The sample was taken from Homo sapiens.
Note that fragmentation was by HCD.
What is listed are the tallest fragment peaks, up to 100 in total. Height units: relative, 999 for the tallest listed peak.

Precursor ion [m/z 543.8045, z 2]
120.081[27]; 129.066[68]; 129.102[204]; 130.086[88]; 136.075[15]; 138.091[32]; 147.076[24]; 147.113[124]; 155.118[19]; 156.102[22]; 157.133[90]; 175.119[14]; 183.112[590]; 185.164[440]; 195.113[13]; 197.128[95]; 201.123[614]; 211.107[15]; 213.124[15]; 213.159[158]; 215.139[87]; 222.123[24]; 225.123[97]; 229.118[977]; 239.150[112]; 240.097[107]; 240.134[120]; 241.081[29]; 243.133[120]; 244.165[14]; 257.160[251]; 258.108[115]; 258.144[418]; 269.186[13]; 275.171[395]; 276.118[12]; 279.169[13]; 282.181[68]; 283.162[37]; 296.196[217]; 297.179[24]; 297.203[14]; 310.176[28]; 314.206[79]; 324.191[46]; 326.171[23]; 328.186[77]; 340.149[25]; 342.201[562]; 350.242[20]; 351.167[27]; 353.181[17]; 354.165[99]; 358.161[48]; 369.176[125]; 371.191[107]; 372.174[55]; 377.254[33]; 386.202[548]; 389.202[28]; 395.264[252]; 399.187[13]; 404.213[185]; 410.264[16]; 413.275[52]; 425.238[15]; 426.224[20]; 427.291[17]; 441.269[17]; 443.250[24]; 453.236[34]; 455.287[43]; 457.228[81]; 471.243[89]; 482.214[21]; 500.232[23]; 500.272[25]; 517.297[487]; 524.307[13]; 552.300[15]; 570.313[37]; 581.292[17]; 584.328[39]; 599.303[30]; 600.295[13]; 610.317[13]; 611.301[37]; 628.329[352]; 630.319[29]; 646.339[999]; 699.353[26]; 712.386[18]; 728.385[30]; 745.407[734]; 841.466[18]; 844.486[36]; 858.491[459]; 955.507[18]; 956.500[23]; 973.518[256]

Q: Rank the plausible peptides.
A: LDLVEIEQK
How sure: 99%

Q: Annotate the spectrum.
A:
| m/z | ion |
|---|---|
| 129.102 | y1-18 |
| 130.086 | y1-17 |
| 147.113 | y1 |
| 185.164 | int. LV-28 |
| 201.123 | a2 |
| 211.107 | b2-18 |
| 213.159 | int. LV |
| 215.139 | int. EI-28 |
| 225.123 | int. EI-18 |
| 229.118 | b2 |
| 240.097 | int. EQ-18 |
| 243.133 | int. EI |
| 257.160 | y2-18 |
| 258.108 | int. EQ |
| 258.144 | y2-17 |
| 275.171 | y2 |
| 314.206 | a3 |
| 324.191 | b3-18 |
| 328.186 | int. DLV |
| 342.201 | b3 |
| 353.181 | int. IEQ-18 |
| 354.165 | int. EIE-18 |
| 371.191 | int. IEQ |
| 372.174 | int. EIE |
| 386.202 | y3-18 |
| 404.213 | y3 |
| 413.275 | a4 |
| 441.269 | b4 |
| 455.287 | int. LVEI |
| 457.228 | int. DLVE |
| 471.243 | int. VEIE |
| 500.232 | int. EIEQ |
| 500.272 | y4-17 |
| 517.297 | y4 |
| 552.300 | b5-18 |
| 570.313 | b5 |
| 628.329 | y5-18 |
| 646.339 | y5 |
| 728.385 | y6-17 |
| 745.407 | y6 |
| 841.466 | y7-17 |
| 858.491 | y7 |
| 955.507 | y8-18 |
| 956.500 | y8-17 |
| 973.518 | y8 |

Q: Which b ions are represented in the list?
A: b2, b3, b4 and b5.